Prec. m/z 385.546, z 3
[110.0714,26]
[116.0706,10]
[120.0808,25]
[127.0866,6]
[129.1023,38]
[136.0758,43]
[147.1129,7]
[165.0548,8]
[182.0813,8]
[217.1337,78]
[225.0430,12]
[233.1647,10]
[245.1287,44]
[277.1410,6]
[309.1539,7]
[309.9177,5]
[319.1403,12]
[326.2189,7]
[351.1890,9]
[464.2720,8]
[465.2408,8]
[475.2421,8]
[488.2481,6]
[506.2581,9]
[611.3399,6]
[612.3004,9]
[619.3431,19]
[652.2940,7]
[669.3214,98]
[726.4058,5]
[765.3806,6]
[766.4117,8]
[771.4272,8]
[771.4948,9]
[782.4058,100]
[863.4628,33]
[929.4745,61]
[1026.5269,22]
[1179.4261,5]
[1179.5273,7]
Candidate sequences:
1. KPFLGHRHY | 99%
PTMs: none; Molecular formula: C55H79N17O11; Monoisotopic mass: 1153.6145 Da; Matched intensity: 72%; Backbone bonds with an ion: 8 of 8; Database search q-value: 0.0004; Residues whose order the peaks leave open: none
Peak assignments:
y1	182.0813
y2	319.1403
y3	475.2421
y4	612.3004
y5	669.3214
y6	782.4058
y7	929.4745
y7^2	465.2408
y8	1026.5269
y5-NH3	652.2940
y6-NH3	765.3806
int PF-CO	217.1337
int PF	245.1287
int GHR	351.1890
int LGHR	464.2720
int GHRH	488.2481
Imm-H	110.0714
Imm-F	120.0808
Imm-Y	136.0758

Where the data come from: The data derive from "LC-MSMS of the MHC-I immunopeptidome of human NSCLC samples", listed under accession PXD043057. The origin of the sample is Homo sapiens. The sample: material: lung tumor tissue; clinical group: non-small cell lung carcinoma; extract: MHC class I immunoprecipitation (W6/32), eluted peptides. Measurement was carried out with no protease digestion. Analysis was carried out on orbitrap.